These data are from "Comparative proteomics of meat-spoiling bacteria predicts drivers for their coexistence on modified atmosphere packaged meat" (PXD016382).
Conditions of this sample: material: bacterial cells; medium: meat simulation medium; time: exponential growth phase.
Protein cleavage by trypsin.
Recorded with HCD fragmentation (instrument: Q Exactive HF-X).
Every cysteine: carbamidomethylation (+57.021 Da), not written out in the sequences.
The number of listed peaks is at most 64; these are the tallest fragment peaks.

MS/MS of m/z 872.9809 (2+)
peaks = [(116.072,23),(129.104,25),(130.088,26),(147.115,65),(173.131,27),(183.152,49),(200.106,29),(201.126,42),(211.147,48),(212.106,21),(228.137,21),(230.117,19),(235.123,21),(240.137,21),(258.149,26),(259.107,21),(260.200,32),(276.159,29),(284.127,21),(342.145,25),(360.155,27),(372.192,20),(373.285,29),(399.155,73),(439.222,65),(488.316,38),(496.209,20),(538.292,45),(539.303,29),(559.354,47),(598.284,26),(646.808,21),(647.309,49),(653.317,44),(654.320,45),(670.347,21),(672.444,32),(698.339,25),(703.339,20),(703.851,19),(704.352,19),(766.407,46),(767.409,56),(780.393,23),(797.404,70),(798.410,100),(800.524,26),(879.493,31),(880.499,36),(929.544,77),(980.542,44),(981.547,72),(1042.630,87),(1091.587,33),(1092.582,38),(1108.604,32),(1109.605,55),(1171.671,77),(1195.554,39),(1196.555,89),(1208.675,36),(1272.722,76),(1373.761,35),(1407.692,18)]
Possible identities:
1) ISGNTTELEQLADLLK [very strong]
PTMs: none | Molecular formula: C75H129N19O28 | Error: +12.5 ppm | Matched intensity: 38% | Backbone bonds with an ion: 13 of 15 | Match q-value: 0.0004 | Protein match: N-acetyltransferase domain-containing protein (CKN69_01220, A0A7Z8G5A2) | Taxon: Carnobacterium divergens | Neutral mass: 1743.947 Da
Peaks accounted for: {"y(1)": 147.115, "y(2)": 260.200, "y(3)": 373.285, "y(4)": 488.316, "y(5)": 559.354, "y(6)": 672.444, "y(8)": 929.544, "y(9)": 1042.630, "y(10)": 1171.671, "y(11)": 1272.722, "y(12)": 1373.761, "b(2)": 201.126, "b(3)": 258.149, "b(4)": 372.192, "b(7)": 703.339, "y(1)-18": 129.104, "y(1)-17": 130.088, "b(3)-18": 240.137, "b(8)-18": 798.410, "a(2)": 173.131, "internal SGN": 259.107, "internal SGNT": 360.155}
Probably mixed in: AQTPHYVPADDPLVQTLLDVYEK (3+), giving b(2) 200.106, y(2) 276.159, y(3) 439.222, y(4) 538.292, b(6) 698.339, y(6) 766.407, b(7) 797.404, y(7) 879.493, y(8) 980.542, y(9) 1108.604, b(11) 1195.554